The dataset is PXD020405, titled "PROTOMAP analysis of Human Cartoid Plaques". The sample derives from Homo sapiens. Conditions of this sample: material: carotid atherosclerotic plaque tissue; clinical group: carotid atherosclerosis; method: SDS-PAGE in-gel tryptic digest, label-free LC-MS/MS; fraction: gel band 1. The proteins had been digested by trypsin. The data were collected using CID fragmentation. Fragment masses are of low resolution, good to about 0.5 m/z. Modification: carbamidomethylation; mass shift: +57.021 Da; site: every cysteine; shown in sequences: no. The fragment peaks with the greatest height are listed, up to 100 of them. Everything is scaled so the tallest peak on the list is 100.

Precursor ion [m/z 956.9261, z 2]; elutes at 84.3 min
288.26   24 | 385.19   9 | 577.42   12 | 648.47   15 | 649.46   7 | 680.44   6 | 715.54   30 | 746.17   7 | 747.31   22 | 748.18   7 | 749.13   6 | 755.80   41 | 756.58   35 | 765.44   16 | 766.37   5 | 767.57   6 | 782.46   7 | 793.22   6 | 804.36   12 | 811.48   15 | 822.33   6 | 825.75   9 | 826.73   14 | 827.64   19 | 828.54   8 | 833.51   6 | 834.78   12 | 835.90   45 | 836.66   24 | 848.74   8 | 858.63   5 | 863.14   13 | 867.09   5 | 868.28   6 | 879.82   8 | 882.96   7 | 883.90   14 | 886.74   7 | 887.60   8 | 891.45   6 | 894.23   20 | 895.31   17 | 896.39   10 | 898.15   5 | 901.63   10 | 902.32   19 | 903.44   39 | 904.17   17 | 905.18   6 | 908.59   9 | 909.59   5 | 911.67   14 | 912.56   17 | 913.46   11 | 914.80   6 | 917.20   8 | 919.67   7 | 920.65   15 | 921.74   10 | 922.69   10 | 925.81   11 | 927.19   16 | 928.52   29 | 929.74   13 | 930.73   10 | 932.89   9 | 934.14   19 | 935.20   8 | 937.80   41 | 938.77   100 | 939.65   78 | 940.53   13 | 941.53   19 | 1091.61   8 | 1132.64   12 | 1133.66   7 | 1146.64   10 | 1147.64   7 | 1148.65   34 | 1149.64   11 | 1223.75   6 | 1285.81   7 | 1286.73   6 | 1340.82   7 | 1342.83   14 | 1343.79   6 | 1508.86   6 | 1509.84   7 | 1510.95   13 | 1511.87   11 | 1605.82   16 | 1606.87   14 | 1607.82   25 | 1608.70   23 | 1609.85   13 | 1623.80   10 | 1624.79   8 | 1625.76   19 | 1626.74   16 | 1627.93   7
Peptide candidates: no confident match